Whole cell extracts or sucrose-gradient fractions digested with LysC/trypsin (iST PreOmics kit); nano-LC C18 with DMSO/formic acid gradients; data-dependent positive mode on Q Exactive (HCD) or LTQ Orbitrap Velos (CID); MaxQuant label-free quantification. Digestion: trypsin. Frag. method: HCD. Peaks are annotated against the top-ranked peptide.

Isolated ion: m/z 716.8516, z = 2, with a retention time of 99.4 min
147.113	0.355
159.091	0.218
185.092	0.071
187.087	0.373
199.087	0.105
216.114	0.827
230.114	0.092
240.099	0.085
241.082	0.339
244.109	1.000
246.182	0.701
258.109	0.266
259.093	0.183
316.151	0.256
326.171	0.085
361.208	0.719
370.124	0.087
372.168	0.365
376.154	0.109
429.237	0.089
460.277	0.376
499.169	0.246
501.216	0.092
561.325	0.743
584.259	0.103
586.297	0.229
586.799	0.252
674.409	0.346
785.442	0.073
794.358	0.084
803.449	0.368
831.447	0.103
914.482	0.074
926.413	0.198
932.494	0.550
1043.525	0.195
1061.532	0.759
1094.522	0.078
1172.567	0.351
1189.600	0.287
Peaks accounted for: 147.113 [y1+] | 246.182 [y2+] | 361.208 [y3+] | 460.277 [y4+] | 561.325 [y5+] | 674.409 [y6+] | 803.449 [y7+] | 932.494 [y8+] | 1061.532 [y9+] | 1189.600 [y10+] | 244.109 [b2+] | 372.168 [b3+] | 785.442 [y7-H2O+] | 914.482 [y8-H2O+] | 1043.525 [y9-H2O+] | 1172.567 [y10-NH3+] | 586.297 [y10-H2O++] | 216.114 [a2+] | 230.114 [internal QE-CO] | 240.099 [internal QE-H2O] | 241.082 [internal EE-H2O] | 258.109 [internal QE] | 259.093 [internal EE] | 316.151 [internal TVD] | 429.237 [internal LTVD] | 501.216 [internal EEEL] | 159.091 [imm(W)] | 586.799 [y10-H2O++ isotope]
Assignment: GWQEEELTVDVK [0.99]
Chemical formula: C63H97N15O23; Theoretical neutral mass: 1431.6882 Da; Mass error: +0.3 ppm; Bonds covered: 10 of 11; Taxon: Bdellovibrio bacteriovorus; Observed mass: 1431.689 Da; Order taken from the database: G1-W2